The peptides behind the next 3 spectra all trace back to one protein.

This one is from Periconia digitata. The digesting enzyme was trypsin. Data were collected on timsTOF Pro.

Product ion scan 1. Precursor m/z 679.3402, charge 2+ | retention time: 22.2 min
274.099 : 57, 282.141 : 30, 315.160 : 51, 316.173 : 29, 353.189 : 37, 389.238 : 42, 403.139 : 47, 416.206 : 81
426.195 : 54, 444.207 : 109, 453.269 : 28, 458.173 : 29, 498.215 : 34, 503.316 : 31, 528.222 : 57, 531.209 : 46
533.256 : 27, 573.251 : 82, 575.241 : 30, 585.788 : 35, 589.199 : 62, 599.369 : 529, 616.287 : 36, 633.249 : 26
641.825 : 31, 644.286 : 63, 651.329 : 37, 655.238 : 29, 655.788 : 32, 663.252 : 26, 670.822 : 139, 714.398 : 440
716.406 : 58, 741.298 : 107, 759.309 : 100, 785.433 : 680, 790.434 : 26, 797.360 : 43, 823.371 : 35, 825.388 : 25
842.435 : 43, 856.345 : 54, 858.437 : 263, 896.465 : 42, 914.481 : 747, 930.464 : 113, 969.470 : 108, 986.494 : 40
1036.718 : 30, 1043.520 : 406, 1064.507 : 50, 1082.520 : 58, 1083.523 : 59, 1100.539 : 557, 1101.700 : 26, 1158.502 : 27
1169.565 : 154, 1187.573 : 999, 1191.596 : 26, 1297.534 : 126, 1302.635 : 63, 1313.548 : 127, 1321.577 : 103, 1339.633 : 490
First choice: GLSGEEADPIIEK
Confidence: near certain
Alternative assignments: none close
Peaks accounted for:
274.099 : 57 n/a, 282.141 : 30 n/a, 315.160 : 51 b4+, 316.173 : 29 n/a, 353.189 : 37 n/a, 389.238 : 42 y3+, 403.139 : 47 n/a, 416.206 : 81 n/a
426.195 : 54 b5-H2O+, 444.207 : 109 b5+, 453.269 : 28 internal PIIE, 458.173 : 29 n/a, 498.215 : 34 n/a, 503.316 : 31 n/a, 528.222 : 57 n/a, 531.209 : 46 n/a
533.256 : 27 n/a, 573.251 : 82 b6+, 575.241 : 30 n/a, 585.788 : 35 y11-NH3++, 589.199 : 62 n/a, 599.369 : 529 y5+, 616.287 : 36 a7+, 633.249 : 26 n/a
641.825 : 31 y12-H2O++, 644.286 : 63 b7+, 651.329 : 37 n/a, 655.238 : 29 n/a, 655.788 : 32 n/a, 663.252 : 26 n/a, 670.822 : 139 precursor-NH3++, 714.398 : 440 y6+
716.406 : 58 n/a, 741.298 : 107 b8-H2O+, 759.309 : 100 b8+, 785.433 : 680 y7+, 790.434 : 26 n/a, 797.360 : 43 n/a, 823.371 : 35 n/a, 825.388 : 25 n/a
842.435 : 43 n/a, 856.345 : 54 n/a, 858.437 : 263 n/a, 896.465 : 42 y8-H2O+, 914.481 : 747 y8+, 930.464 : 113 n/a, 969.470 : 108 n/a, 986.494 : 40 n/a
1036.718 : 30 n/a, 1043.520 : 406 y9+, 1064.507 : 50 b11-H2O+, 1082.520 : 58 b11+, 1083.523 : 59 y10-NH3+, 1100.539 : 557 y10+, 1101.700 : 26 n/a, 1158.502 : 27 n/a
1169.565 : 154 y11-H2O+, 1187.573 : 999 y11+, 1191.596 : 26 n/a, 1297.534 : 126 n/a, 1302.635 : 63 n/a, 1313.548 : 127 n/a, 1321.577 : 103 n/a, 1339.633 : 490 n/a

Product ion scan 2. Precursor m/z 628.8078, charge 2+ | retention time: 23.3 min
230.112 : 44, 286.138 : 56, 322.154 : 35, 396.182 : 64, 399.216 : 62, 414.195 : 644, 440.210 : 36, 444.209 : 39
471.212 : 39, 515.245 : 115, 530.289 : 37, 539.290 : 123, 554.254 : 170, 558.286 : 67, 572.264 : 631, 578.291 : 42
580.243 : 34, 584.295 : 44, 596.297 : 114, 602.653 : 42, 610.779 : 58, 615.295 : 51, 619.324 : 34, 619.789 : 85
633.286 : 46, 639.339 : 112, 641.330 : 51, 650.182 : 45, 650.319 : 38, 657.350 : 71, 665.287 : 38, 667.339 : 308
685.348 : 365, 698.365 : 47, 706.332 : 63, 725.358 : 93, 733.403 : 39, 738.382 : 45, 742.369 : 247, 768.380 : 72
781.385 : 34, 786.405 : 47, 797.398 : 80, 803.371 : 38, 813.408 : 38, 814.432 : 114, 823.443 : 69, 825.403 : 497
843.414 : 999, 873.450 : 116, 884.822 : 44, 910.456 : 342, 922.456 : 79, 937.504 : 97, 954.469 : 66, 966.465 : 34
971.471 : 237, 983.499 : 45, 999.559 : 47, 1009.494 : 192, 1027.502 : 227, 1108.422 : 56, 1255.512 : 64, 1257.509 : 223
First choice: DAVQGTLGTPSPN
Confidence: near certain
Alternative assignments: none close
Peaks accounted for:
230.112 : 44 y2+, 286.138 : 56 b3+, 322.154 : 35 n/a, 396.182 : 64 b4-H2O+, 399.216 : 62 n/a, 414.195 : 644 b4+, 440.210 : 36 n/a, 444.209 : 39 n/a
471.212 : 39 b5+, 515.245 : 115 y5+, 530.289 : 37 n/a, 539.290 : 123 n/a, 554.254 : 170 b6-H2O+, 558.286 : 67 n/a, 572.264 : 631 b6+, 578.291 : 42 n/a
580.243 : 34 n/a, 584.295 : 44 n/a, 596.297 : 114 n/a, 602.653 : 42 n/a, 610.779 : 58 n/a, 615.295 : 51 n/a, 619.324 : 34 n/a, 619.789 : 85 n/a
633.286 : 46 n/a, 639.339 : 112 n/a, 641.330 : 51 n/a, 650.182 : 45 n/a, 650.319 : 38 n/a, 657.350 : 71 a7+, 665.287 : 38 n/a, 667.339 : 308 b7-H2O+
685.348 : 365 b7+, 698.365 : 47 n/a, 706.332 : 63 n/a, 725.358 : 93 n/a, 733.403 : 39 n/a, 738.382 : 45 n/a, 742.369 : 247 b8+, 768.380 : 72 y8-H2O+
781.385 : 34 n/a, 786.405 : 47 n/a, 797.398 : 80 n/a, 803.371 : 38 n/a, 813.408 : 38 n/a, 814.432 : 114 n/a, 823.443 : 69 n/a, 825.403 : 497 b9-H2O+
843.414 : 999 b9+, 873.450 : 116 n/a, 884.822 : 44 n/a, 910.456 : 342 n/a, 922.456 : 79 b10-H2O+, 937.504 : 97 n/a, 954.469 : 66 n/a, 966.465 : 34 n/a
971.471 : 237 y10+, 983.499 : 45 n/a, 999.559 : 47 n/a, 1009.494 : 192 b11-H2O+, 1027.502 : 227 b11+, 1108.422 : 56 n/a, 1255.512 : 64 n/a, 1257.509 : 223 n/a

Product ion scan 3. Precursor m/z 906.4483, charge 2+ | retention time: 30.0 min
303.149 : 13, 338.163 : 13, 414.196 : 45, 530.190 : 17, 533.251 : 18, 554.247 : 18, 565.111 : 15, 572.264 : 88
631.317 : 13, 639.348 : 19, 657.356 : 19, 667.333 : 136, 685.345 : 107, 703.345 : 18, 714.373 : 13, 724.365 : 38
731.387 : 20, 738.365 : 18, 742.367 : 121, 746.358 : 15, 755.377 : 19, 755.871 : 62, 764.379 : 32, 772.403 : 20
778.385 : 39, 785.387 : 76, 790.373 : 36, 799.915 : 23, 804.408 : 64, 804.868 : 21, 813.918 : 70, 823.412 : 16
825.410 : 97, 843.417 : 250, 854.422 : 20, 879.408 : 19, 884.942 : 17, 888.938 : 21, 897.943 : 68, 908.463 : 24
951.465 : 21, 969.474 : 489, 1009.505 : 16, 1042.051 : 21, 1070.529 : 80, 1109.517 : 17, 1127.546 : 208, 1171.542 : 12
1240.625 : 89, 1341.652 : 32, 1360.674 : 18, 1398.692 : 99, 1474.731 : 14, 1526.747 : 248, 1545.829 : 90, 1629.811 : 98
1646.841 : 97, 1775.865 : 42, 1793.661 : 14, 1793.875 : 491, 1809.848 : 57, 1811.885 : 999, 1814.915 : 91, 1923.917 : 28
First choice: DAVQGTLGTPSPNHVATF
Confidence: near certain
Alternative assignments: none close
Peaks accounted for:
303.149 : 13 n/a, 338.163 : 13 y3+, 414.196 : 45 b4+, 530.190 : 17 n/a, 533.251 : 18 n/a, 554.247 : 18 b6-H2O+, 565.111 : 15 n/a, 572.264 : 88 b6+
631.317 : 13 n/a, 639.348 : 19 n/a, 657.356 : 19 a7+, 667.333 : 136 b7-H2O+, 685.345 : 107 b7+, 703.345 : 18 n/a, 714.373 : 13 a8+, 724.365 : 38 b8-H2O+
731.387 : 20 n/a, 738.365 : 18 n/a, 742.367 : 121 b8+, 746.358 : 15 n/a, 755.377 : 19 y15-NH3++, 755.871 : 62 n/a, 764.379 : 32 b16-H2O++, 772.403 : 20 n/a
778.385 : 39 n/a, 785.387 : 76 y7+, 790.373 : 36 n/a, 799.915 : 23 n/a, 804.408 : 64 y16-H2O++, 804.868 : 21 n/a, 813.918 : 70 n/a, 823.412 : 16 n/a
825.410 : 97 b9-H2O+, 843.417 : 250 b9+, 854.422 : 20 y8-H2O+, 879.408 : 19 n/a, 884.942 : 17 n/a, 888.938 : 21 n/a, 897.943 : 68 precursor-NH3++, 908.463 : 24 n/a
951.465 : 21 y9-H2O+, 969.474 : 489 y9+, 1009.505 : 16 b11-H2O+, 1042.051 : 21 n/a, 1070.529 : 80 y10+, 1109.517 : 17 y11-H2O+, 1127.546 : 208 y11+, 1171.542 : 12 n/a
1240.625 : 89 y12+, 1341.652 : 32 y13+, 1360.674 : 18 n/a, 1398.692 : 99 y14+, 1474.731 : 14 b15+, 1526.747 : 248 y15+, 1545.829 : 90 n/a, 1629.811 : 98 n/a
1646.841 : 97 n/a, 1775.865 : 42 n/a, 1793.661 : 14 n/a, 1793.875 : 491 n/a, 1809.848 : 57 n/a, 1811.885 : 999 precursor+, 1814.915 : 91 n/a, 1923.917 : 28 n/a

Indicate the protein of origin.
Peptide hydrolase (PDIGIT_LOCUS10627, A0A9W4UK89).

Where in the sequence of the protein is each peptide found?
DAVQGTLGTPSPN (213-225), DAVQGTLGTPSPNHVATF (213-230), GLSGEEADPIIEK (231-243).

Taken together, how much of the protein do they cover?
31 of 513 amino acid residues (6%).